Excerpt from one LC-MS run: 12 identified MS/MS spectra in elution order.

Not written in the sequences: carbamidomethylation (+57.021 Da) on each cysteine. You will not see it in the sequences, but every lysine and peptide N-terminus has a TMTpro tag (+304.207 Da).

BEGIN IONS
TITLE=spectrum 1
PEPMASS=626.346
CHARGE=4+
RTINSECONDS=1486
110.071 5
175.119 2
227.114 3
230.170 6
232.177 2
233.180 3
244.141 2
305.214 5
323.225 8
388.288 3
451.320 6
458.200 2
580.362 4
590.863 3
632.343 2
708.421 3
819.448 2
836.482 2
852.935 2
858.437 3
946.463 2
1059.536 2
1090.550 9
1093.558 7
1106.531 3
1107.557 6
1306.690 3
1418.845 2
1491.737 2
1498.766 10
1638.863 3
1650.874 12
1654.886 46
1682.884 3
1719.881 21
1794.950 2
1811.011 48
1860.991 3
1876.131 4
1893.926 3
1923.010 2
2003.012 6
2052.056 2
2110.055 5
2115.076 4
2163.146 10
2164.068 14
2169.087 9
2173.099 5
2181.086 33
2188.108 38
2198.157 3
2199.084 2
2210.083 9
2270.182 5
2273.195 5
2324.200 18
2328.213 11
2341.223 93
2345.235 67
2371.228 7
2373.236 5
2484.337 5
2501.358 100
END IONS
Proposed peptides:
#1 EREEEEQKQQEK | probable
PTMs: only the fixed ones | Intensity explained: 4% | Source protein: Zinc finger (CCCH type), RNA binding motif and serine/arginine rich 2 (Zrsr2, D3ZHQ8) | Precursor neutral mass: 2501.355 Da | Residues the ladder does not order: E1-E6, Q7-K8
Matched peaks:
* 451.320 = y1
* 580.362 = y2
* 708.421 = y3
* 836.482 = y4
* 1106.531 = b6
* 1794.950 = b9
* 1923.010 = b10
* 2052.056 = b11
* 819.448 = y4-NH3
* 305.214 = whole tag

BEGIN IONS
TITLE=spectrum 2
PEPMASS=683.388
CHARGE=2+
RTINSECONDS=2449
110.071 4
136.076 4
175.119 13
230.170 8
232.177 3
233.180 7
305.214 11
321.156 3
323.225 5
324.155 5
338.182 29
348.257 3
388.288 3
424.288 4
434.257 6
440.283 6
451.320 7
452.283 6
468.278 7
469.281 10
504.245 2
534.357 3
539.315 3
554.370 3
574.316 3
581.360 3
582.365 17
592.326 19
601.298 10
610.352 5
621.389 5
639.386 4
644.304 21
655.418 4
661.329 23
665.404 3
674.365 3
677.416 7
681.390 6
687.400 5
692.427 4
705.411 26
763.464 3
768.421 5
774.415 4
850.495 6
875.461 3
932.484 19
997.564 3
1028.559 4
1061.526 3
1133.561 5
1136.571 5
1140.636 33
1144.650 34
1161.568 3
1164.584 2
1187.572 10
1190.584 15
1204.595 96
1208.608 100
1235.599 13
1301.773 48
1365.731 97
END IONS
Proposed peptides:
#1 FSAASM(ox)K | probable
PTMs: oxidation on M6 | Intensity explained: 8% | Source protein: Nischarin (Nisch, Q4G017) | Precursor neutral mass: 1364.761 Da | Residues the ladder does not order: none
Matched peaks:
* 451.320 = y1
* 452.283 = b1
* 539.315 = b2
* 610.352 = b3
* 681.390 = b4
* 768.421 = b5
* 534.357 = y2-CH4SO
* 621.389 = y3-CH4SO
* 692.427 = y4-CH4SO
* 763.464 = y5-CH4SO
* 850.495 = y6-CH4SO
* 424.288 = a1
* 305.214 = whole tag
Looks chimeric with: EGTIPPEYR, 2+, precursor 683.37. Ions: y1 175.119, y2 338.182, b3 592.326, y5 661.329, b4 705.411, y6 774.415, y7 875.461, y8 932.484, b7 1028.559

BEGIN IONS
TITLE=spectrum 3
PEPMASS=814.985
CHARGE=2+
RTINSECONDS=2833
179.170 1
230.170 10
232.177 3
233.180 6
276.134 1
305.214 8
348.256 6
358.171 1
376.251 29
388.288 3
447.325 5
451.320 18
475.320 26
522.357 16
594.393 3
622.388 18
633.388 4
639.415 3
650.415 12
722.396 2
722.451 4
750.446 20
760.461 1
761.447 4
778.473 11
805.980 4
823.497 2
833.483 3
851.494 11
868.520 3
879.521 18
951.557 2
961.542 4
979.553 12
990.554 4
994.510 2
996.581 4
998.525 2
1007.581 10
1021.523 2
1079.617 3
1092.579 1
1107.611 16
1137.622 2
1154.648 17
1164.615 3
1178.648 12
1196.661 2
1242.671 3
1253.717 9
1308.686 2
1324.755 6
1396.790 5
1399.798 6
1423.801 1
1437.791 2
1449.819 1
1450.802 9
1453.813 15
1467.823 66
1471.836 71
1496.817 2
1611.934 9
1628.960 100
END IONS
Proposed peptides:
#1 AVFQTQQAK | secure
PTMs: only the fixed ones | Intensity explained: 63% | Source protein: Mitochondrial import receptor subunit TOM40B (Tomm40l, A4F267) | Precursor neutral mass: 1627.955 Da | Residues the ladder does not order: none
Matched peaks:
* 451.320 = y1
* 522.357 = y2
* 650.415 = y3
* 778.473 = y4
* 879.521 = y5
* 1007.581 = y6
* 1154.648 = y7
* 1253.717 = y8
* 376.251 = b1
* 475.320 = b2
* 622.388 = b3
* 750.446 = b4
* 851.494 = b5
* 979.553 = b6
* 1107.611 = b7
* 1178.648 = b8
* 633.388 = y3-NH3
* 760.461 = y4-H2O
* 761.447 = y4-NH3
* 990.554 = y6-NH3
* 1137.622 = y7-NH3
* 833.483 = b5-H2O
* 961.542 = b6-H2O
* 348.256 = a1
* 447.325 = a2
* 594.393 = a3
* 722.451 = a4
* 823.497 = a5
* 951.557 = a6
* 1079.617 = a7
* 805.980 = precursor-H2O++
* 1628.960 = precursor
* 276.134 = internal FQ
* 358.171 = internal QTQ
* 305.214 = whole tag

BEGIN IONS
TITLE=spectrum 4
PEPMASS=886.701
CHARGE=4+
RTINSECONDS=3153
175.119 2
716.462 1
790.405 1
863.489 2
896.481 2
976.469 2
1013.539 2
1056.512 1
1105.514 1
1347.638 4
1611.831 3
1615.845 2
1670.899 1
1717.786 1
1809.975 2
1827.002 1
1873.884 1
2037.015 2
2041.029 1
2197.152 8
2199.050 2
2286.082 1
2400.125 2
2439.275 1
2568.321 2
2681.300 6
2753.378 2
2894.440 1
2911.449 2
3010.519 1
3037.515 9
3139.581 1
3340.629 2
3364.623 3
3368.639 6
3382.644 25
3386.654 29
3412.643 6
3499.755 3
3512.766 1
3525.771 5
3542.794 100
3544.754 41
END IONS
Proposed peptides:
#1 SDSLRPALNSPVERPGTDLEEGEASVQTER | probable
PTMs: only the fixed ones | Intensity explained: 18% | Source protein: E3 ubiquitin-protein ligase AMFR (Amfr, A0A0G2K437) | Precursor neutral mass: 3542.775 Da | Residues the ladder does not order: S1-D2, S3-R5, P6-L8, P11-E13, P15-D18, L19-E20, G22-E23, A24-Q27, T28-E29
Matched peaks:
* 175.119 = y1
* 790.405 = y7
* 976.469 = y9
* 1105.514 = y10
* 1347.638 = y12
* 1717.786 = y16
* 1873.884 = y17
* 2199.050 = y20
* 2286.082 = y21
* 2400.125 = y22
* 2681.300 = y25
* 3037.515 = y28
* 863.489 = b5
* 1670.899 = b13
* 1827.002 = b14
* 2197.152 = b18
* 2439.275 = b20
* 2568.321 = b21
* 3139.581 = b27
* 1809.975 = b14-NH3
* 2894.440 = b25-H2O

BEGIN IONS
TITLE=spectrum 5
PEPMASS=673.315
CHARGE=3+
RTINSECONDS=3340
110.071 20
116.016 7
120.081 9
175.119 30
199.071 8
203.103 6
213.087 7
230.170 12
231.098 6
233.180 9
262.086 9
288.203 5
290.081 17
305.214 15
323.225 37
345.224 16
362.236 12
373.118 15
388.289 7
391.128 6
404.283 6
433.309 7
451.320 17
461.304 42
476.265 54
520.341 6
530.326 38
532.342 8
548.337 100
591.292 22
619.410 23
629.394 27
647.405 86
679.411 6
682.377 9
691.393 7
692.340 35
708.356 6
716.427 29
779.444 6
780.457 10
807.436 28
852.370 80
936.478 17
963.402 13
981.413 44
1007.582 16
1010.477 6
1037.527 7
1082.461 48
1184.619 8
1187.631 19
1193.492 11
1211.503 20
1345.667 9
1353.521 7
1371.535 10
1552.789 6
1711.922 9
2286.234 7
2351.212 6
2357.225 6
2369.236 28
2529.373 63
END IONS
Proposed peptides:
#1 GVSVCETECTDMGLR | secure
PTMs: only the fixed ones | Intensity explained: 69% | Source protein: Mitochondrial amidoxime reducing component 2 (Mtarc2, O88994) | Precursor neutral mass: 2016.923 Da | Residues the ladder does not order: none
Matched peaks:
* 175.119 = y1
* 288.203 = y2
* 345.224 = y3
* 476.265 = y4
* 591.292 = y5
* 692.340 = y6
* 852.370 = y7
* 981.413 = y8
* 1082.461 = y9
* 1211.503 = y10
* 1371.535 = y11
* 362.236 = b1
* 461.304 = b2
* 548.337 = b3
* 647.405 = b4
* 807.436 = b5
* 936.478 = b6
* 1037.527 = b7
* 963.402 = y8-H2O
* 1193.492 = y10-H2O
* 1353.521 = y11-H2O
* 530.326 = b3-H2O
* 629.394 = b4-H2O
* 433.309 = a2
* 520.341 = a3
* 619.410 = a4
* 779.444 = a5
* 203.103 = internal ET-CO
* 213.087 = internal ET-H2O
* 231.098 = internal ET
* 262.086 = internal CT
* 290.081 = internal CE
* 373.118 = internal CET-H2O
* 391.128 = internal CET
* 305.214 = whole tag

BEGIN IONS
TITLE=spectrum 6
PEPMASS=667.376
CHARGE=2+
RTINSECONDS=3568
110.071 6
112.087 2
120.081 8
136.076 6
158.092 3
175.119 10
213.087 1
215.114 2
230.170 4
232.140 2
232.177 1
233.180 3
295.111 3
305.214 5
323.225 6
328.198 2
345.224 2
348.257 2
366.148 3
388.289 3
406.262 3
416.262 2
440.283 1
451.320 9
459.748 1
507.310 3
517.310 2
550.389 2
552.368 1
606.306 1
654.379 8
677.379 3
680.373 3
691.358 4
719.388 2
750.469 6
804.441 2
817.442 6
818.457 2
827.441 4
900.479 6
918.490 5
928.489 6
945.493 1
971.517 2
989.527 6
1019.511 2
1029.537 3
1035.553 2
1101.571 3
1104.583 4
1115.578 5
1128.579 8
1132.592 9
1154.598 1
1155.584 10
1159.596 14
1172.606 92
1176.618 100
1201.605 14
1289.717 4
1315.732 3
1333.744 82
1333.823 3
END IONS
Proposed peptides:
#1 TTFYTALGR | secure
PTMs: only the fixed ones | Intensity explained: 34% | Source protein: Exportin 7 (Xpo7, F1LQM9) | Precursor neutral mass: 1332.737 Da | Residues the ladder does not order: none
Matched peaks:
* 175.119 = y1
* 232.140 = y2
* 345.224 = y3
* 416.262 = y4
* 517.310 = y5
* 680.373 = y6
* 827.441 = y7
* 928.489 = y8
* 406.262 = b1
* 507.310 = b2
* 654.379 = b3
* 817.442 = b4
* 918.490 = b5
* 989.527 = b6
* 158.092 = y1-NH3
* 215.114 = y2-NH3
* 328.198 = y3-NH3
* 900.479 = b5-H2O
* 971.517 = b6-H2O
* 1333.744 = precursor
* 112.087 = imm. R-NH3
* 120.081 = imm. F
* 136.076 = imm. Y
* 305.214 = whole tag

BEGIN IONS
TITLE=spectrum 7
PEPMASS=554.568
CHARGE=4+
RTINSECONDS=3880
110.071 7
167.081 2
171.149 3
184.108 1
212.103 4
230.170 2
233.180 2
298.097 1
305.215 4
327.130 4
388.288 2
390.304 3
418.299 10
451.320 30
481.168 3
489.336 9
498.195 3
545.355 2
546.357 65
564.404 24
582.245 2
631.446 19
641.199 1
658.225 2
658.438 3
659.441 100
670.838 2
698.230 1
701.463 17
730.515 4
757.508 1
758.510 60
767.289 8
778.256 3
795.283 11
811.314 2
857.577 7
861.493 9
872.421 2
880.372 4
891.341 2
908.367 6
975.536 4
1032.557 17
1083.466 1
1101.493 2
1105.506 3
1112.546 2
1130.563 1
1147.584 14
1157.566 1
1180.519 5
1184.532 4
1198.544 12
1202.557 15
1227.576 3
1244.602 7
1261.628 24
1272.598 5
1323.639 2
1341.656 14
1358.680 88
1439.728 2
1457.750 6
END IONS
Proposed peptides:
#1 LAGIVVPNDGNCHLK | secure
PTMs: only the fixed ones | Intensity explained: 83% | Source protein: Integrin beta (Itgb8, A0ABK0L719) | Precursor neutral mass: 2214.243 Da | Residues the ladder does not order: none
Matched peaks:
* 451.320 = y1
* 564.404 = y2
* 701.463 = y3
* 861.493 = y4
* 975.536 = y5
* 1032.557 = y6
* 1147.584 = y7
* 1261.628 = y8
* 1358.680 = y9
* 1457.750 = y10
* 418.299 = b1
* 489.336 = b2
* 546.357 = b3
* 659.441 = b4
* 758.510 = b5
* 857.577 = b6
* 1130.563 = y7-NH3
* 1244.602 = y8-NH3
* 1341.656 = y9-NH3
* 670.838 = y9-H2O++
* 1439.728 = y10-H2O
* 390.304 = a1
* 631.446 = a4
* 730.515 = a5
* 184.108 = internal PN-CO
* 212.103 = internal PN
* 298.097 = internal CH
* 327.130 = internal PND
* 498.195 = internal PNDGN
* 658.225 = internal PNDGNC
* 110.071 = imm. H
* 305.215 = whole tag

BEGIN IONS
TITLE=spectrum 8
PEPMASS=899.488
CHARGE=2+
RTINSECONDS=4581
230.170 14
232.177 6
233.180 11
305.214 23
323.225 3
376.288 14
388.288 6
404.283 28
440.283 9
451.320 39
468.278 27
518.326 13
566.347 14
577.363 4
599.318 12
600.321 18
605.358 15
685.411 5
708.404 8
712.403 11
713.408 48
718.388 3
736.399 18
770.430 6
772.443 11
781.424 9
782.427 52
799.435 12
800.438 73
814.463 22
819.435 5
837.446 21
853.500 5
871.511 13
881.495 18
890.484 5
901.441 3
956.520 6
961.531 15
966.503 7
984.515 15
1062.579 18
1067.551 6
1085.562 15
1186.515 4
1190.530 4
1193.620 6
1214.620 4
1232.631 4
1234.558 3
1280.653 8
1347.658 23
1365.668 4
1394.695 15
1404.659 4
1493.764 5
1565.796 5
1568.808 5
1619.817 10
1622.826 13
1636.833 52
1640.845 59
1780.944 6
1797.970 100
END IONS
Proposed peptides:
#1 VNSMTFTFDK | secure
PTMs: only the fixed ones | Intensity explained: 47% | Source protein: Nodal modulator 1 (Nomo1, D3ZSA9) | Precursor neutral mass: 1796.961 Da | Residues the ladder does not order: none
Matched peaks:
* 451.320 = y1
* 566.347 = y2
* 814.463 = y4
* 961.531 = y5
* 1062.579 = y6
* 1193.620 = y7
* 1280.653 = y8
* 1394.695 = y9
* 404.283 = b1
* 518.326 = b2
* 605.358 = b3
* 736.399 = b4
* 837.446 = b5
* 984.515 = b6
* 1085.562 = b7
* 1232.631 = b8
* 1347.658 = b9
* 718.388 = b4-H2O
* 819.435 = b5-H2O
* 966.503 = b6-H2O
* 1067.551 = b7-H2O
* 1214.620 = b8-H2O
* 376.288 = a1
* 577.363 = a3
* 708.404 = a4
* 956.520 = a6
* 890.484 = precursor-H2O++
* 1797.970 = precursor
* 305.214 = whole tag

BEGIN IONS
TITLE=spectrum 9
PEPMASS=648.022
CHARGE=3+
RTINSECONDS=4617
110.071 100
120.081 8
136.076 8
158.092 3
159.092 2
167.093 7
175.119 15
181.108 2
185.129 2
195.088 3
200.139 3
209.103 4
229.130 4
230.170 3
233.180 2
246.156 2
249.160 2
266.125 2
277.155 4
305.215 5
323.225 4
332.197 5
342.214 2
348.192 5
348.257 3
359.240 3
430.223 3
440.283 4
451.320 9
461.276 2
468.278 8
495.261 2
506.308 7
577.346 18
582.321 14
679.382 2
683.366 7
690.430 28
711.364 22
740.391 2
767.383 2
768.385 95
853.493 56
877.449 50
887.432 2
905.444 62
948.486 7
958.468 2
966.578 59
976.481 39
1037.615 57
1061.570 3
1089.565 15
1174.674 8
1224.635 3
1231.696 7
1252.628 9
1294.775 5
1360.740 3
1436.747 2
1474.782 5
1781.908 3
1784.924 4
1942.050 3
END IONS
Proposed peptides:
#1 YNEGHALYLAFLAR | secure
PTMs: only the fixed ones | Intensity explained: 95% | Source protein: Ras-specific guanine nucleotide-releasing factor 2 (Rasgrf2, Q99JE4) | Precursor neutral mass: 1941.044 Da | Residues the ladder does not order: none
Matched peaks:
* 175.119 = y1
* 246.156 = y2
* 359.240 = y3
* 506.308 = y4
* 577.346 = y5
* 690.430 = y6
* 853.493 = y7
* 966.578 = y8
* 1037.615 = y9
* 1174.674 = y10
* 1231.696 = y11
* 1360.740 = y12
* 1474.782 = y13
* 468.278 = b1
* 582.321 = b2
* 711.364 = b3
* 768.385 = b4
* 905.444 = b5
* 976.481 = b6
* 1089.565 = b7
* 1252.628 = b8
* 683.366 = b9++
* 1436.747 = b10
* 158.092 = y1-NH3
* 229.130 = y2-NH3
* 342.214 = y3-NH3
* 887.432 = b5-H2O
* 958.468 = b6-H2O
* 440.283 = a1
* 740.391 = a4
* 877.449 = a5
* 948.486 = a6
* 1061.570 = a7
* 1224.635 = a8
* 1942.050 = precursor
* 167.093 = internal GH-CO
* 181.108 = internal HA-CO
* 185.129 = internal AL
* 195.088 = internal GH
* 209.103 = internal HA
* 249.160 = internal LY-CO
* 266.125 = internal GHA
* 277.155 = internal LY
* 332.197 = internal LAF
* 348.192 = internal ALY
* 461.276 = internal ALYL
* 495.261 = internal YLAF
* 110.071 = imm. H
* 120.081 = imm. F
* 136.076 = imm. Y
* 305.215 = whole tag

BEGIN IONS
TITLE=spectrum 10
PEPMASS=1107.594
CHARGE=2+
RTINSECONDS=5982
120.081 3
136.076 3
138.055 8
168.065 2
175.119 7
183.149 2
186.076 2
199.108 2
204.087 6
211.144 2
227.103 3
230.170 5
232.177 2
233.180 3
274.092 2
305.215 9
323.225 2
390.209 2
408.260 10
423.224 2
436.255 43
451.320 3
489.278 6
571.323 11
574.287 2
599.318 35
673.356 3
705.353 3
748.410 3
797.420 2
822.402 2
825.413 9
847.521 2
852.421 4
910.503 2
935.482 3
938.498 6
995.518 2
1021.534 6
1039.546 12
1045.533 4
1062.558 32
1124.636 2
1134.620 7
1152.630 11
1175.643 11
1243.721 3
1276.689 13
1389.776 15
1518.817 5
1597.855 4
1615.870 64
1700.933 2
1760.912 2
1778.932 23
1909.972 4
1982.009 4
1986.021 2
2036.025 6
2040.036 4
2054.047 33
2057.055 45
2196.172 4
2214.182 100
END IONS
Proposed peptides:
#1 MYPELTLPLFSEVSQR | secure
PTMs: only the fixed ones | Intensity explained: 75% | Source protein: FRY microtubule binding protein (Fry, A0A096MKB4) | Precursor neutral mass: 2213.173 Da | Residues the ladder does not order: P8-L9, S11-E12, S14-Q15
Matched peaks:
* 175.119 = y1
* 390.209 = y3
* 489.278 = y4
* 705.353 = y6
* 852.421 = y7
* 1062.558 = y9
* 1175.643 = y10
* 1276.689 = y11
* 1389.776 = y12
* 1518.817 = y13
* 1615.870 = y14
* 1778.932 = y15
* 436.255 = b1
* 599.318 = b2
* 825.413 = b4
* 938.498 = b5
* 1039.546 = b6
* 1152.630 = b7
* 1045.533 = y9-NH3
* 1597.855 = y14-H2O
* 1760.912 = y15-H2O
* 1021.534 = b6-H2O
* 1134.620 = b7-H2O
* 408.260 = a1
* 571.323 = a2
* 797.420 = a4
* 910.503 = a5
* 1124.636 = a7
* 2214.182 = precursor
* 183.149 = internal LP-CO
* 199.108 = internal PE-CO
* 211.144 = internal LP
* 227.103 = internal PE
* 574.287 = internal PLFSE
* 673.356 = internal PLFSEV
* 120.081 = imm. F
* 136.076 = imm. Y
* 305.215 = whole tag

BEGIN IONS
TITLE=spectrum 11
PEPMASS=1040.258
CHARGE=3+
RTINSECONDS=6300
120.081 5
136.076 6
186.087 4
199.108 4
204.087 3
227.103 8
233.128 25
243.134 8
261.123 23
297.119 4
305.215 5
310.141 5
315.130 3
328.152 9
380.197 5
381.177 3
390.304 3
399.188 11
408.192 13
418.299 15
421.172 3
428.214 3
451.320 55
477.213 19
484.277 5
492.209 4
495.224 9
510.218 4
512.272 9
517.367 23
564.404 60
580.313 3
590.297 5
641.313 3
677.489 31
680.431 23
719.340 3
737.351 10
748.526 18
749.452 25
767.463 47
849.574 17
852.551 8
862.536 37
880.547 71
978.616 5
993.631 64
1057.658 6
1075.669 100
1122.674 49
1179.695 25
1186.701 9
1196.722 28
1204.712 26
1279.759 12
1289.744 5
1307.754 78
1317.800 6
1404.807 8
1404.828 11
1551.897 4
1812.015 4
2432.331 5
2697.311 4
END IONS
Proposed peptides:
#1 LVYSILEGQPYFSIEPETAIIK | secure
PTMs: only the fixed ones | Intensity explained: 91% | Source protein: Cadherin-8 (Cdh8, O54800) | Precursor neutral mass: 3117.752 Da | Residues the ladder does not order: none
Matched peaks:
* 451.320 = y1
* 564.404 = y2
* 677.489 = y3
* 748.526 = y4
* 849.574 = y5
* 978.616 = y6
* 1075.669 = y7
* 1204.712 = y8
* 1317.800 = y9
* 1404.828 = y10
* 1551.897 = y11
* 1812.015 = y13
* 418.299 = b1
* 517.367 = b2
* 680.431 = b3
* 767.463 = b4
* 880.547 = b5
* 993.631 = b6
* 1122.674 = b7
* 1179.695 = b8
* 1307.754 = b9
* 1404.807 = b10
* 1057.658 = y7-H2O
* 1186.701 = y8-H2O
* 749.452 = b4-H2O
* 862.536 = b5-H2O
* 1289.744 = b9-H2O
* 390.304 = a1
* 852.551 = a5
* 1279.759 = a9
* 186.087 = internal GQ
* 199.108 = internal EP-CO
* 227.103 = internal EP
* 233.128 = internal PY-CO
* 243.134 = internal LE
* 261.123 = internal PY
* 297.119 = internal EGQ-H2O
* 310.141 = internal PET-H2O
* 315.130 = internal EGQ
* 328.152 = internal PET
* 399.188 = internal PETA
* 408.192 = internal PYF
* 428.214 = internal LEGQ
* 495.224 = internal PYFS
* 512.272 = internal PETAI
* 737.351 = internal PYFSIE
* 120.081 = imm. F
* 136.076 = imm. Y
* 305.215 = whole tag

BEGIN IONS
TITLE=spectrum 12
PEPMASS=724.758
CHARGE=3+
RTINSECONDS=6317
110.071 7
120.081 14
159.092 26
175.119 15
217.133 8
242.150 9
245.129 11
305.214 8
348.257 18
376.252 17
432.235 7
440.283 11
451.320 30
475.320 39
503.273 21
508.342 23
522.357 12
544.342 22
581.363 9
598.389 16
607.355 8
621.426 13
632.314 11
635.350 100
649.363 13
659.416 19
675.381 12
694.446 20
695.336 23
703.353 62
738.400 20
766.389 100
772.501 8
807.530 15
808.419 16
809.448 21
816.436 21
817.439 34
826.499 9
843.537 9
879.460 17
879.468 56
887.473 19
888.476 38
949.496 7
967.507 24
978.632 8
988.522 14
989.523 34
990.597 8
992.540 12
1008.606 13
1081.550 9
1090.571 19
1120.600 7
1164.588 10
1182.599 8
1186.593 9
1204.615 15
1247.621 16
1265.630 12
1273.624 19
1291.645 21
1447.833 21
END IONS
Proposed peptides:
#1 QDM(ox)LALQIIDLFK | probable
PTMs: oxidation on M3 | Intensity explained: 14% | Precursor neutral mass: 2171.252 Da | Residues the ladder does not order: Q1-M3, D10-L11
Matched peaks:
* 451.320 = y1
* 598.389 = y2
* 826.499 = y4
* 695.336 = b3
* 808.419 = b4
* 879.460 = b5
* 992.540 = b6
* 1120.600 = b7
* 581.363 = y2-NH3
* 694.446 = y3-NH3
* 120.081 = imm. F
* 305.214 = whole tag
Looks chimeric with: AVCMLSNTTAIAEAWAR, 3+, precursor 723.71. Ions: y1 175.119, y3 432.235, b2 475.320, y4 503.273, y5 632.314, b3 635.350, y6 703.353, b4 766.389, y7 816.436, y8 887.473, y9 988.522

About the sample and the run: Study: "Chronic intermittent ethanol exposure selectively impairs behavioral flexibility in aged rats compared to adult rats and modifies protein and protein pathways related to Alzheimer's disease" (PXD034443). Sample source (organism): Rattus norvegicus. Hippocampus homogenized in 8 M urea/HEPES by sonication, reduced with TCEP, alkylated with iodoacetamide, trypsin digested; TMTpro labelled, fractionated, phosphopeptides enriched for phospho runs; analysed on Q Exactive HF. Experimental condition: material: hippocampus; time: aged (70 weeks old at start); tmt mix: ethanol gavage and water gavage rats; fraction: 13. Digestion was done with trypsin. Note that the instrument was Q Exactive HF.